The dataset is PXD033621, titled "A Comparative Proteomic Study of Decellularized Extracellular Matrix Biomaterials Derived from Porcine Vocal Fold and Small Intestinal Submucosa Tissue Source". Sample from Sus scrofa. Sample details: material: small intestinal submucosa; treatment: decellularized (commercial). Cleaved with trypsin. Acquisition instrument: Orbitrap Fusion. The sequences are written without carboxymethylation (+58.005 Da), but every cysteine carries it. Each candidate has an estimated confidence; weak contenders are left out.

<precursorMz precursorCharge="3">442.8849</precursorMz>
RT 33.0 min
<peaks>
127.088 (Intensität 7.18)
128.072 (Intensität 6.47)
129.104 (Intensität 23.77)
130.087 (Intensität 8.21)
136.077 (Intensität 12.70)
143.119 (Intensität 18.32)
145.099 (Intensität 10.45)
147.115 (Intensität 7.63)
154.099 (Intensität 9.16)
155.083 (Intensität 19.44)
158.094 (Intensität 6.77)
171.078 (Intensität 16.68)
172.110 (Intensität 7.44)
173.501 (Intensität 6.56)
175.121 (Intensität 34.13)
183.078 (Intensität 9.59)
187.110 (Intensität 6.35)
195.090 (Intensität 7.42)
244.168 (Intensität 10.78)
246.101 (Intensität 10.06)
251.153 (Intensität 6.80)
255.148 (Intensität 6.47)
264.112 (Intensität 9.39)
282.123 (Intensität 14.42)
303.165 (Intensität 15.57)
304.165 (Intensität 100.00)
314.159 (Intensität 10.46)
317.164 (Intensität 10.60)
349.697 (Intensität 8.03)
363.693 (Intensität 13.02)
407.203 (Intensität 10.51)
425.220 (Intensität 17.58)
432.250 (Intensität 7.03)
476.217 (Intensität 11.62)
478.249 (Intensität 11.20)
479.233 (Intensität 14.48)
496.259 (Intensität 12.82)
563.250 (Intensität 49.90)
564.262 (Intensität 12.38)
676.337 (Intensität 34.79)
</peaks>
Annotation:
y1-NH3 158.094
a2 172.110
y1 175.121
b2-NH3 183.078
int HL 251.153
int GSH-H2O 264.112
int GSH 282.123
y2 304.165
b7-H2O(2+) 317.164
y7(2+) 407.203
int SHLS 425.220
y4 476.217
y9(2+) 479.233
b6-H2O 496.259
y5 563.250
y6 676.337
Best candidate: QAGLGSHLSGN[+0.9840]ER (very high)
Chemical formula: C53H87N19O21
Calculated monoisotopic mass: 1325.6324 Da
Share of listed intensity explained: 57%
Bonds covered: 7 of 12
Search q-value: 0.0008
Neutral mass: 1325.633 Da